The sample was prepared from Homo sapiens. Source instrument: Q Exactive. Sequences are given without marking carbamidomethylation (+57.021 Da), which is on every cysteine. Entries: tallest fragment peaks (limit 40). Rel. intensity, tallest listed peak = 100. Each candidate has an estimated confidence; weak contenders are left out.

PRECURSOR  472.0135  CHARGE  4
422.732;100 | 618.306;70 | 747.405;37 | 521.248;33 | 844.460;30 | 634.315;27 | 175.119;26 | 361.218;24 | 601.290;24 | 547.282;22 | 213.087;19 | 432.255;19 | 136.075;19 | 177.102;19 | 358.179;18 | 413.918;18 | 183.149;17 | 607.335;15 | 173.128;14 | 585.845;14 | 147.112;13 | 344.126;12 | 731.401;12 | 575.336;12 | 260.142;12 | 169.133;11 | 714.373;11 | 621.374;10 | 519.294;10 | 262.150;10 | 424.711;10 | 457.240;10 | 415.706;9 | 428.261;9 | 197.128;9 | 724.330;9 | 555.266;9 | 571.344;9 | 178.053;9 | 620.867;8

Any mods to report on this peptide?
No modification to report.

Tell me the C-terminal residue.
Arginine, R.

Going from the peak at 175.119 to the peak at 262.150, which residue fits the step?
Gap: 87.031 | Match: serine (S) | Residue mass: 87.032

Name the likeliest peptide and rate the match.
- SIRDEIKKTVPPCVSR, 99%

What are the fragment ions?
ion	m/z
y5	618.31
y4	521.25
y1	175.12
y3	361.22
b5	601.29
y6 2+	358.18
a2	173.13
b10 2+	585.85
b6	714.37
y2	262.15

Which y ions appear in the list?
y1, y2, y3, y4, y5 and y6.